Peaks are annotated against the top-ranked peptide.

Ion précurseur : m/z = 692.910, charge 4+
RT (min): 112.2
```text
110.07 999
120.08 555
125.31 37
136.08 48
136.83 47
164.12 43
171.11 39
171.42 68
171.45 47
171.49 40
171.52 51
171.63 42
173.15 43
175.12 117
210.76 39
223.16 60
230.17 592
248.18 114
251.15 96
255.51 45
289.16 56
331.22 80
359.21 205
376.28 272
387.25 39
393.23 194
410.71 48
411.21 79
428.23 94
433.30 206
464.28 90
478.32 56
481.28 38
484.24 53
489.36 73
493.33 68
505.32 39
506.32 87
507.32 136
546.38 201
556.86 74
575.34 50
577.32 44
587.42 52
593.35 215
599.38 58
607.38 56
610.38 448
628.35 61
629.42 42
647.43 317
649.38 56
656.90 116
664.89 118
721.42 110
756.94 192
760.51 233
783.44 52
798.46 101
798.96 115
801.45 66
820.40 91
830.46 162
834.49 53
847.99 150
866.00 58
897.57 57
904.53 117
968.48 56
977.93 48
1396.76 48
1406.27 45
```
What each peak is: y(1) +K[+229.1629] (376.28); y(2) +G (433.30); y(3) +L (546.38); y(4) +T (647.43); y(5) +L (760.51); y(6) +H (897.57); b(1) +[+229.1629]-E (359.21); b(4) +PTA (628.35); b(7)++ +VLK[+229.1629] (599.38); b(8)++ +D (656.90); b(9)++ +E (721.42); b(10)++ +A (756.94); b(11)++ +M[+15.9949] (830.46); b(18)+++ (798.46); y(4)-H2O (629.42); a(1) (331.22); imm H (110.07); intact tag (230.17)
Best candidate: [+229.1629]-EPTAVLK[+229.1629]DEAM[+15.9949]VLHLTLGK[+229.1629]
Match probability: 0.99
Mods: a TMT 6/10/11-plex tag on the N-terminus, a TMT 6/10/11-plex tag on K7, oxidation on M11 and a TMT 6/10/11-plex tag on K19
Calculated monoisotopic mass: 2767.6126 Da
Share of listed intensity explained: 46%
Bonds covered: 13 of 18
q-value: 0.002
Source protein: HEAT repeat-containing protein 1 (HEATR1, Q9H583)
Protein positions: 1048-1066
Species: Homo sapiens
Measured neutral mass: 2767.611 Da

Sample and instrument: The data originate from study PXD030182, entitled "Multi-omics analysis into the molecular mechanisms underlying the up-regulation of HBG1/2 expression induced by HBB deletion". The sample derives from Homo sapiens. The sample: strain: HUDEP2; material: cells; mixed conditions: wild type and HBB knockout. Digestion was done with trypsin. Instrument: LTQ Orbitrap, HCD.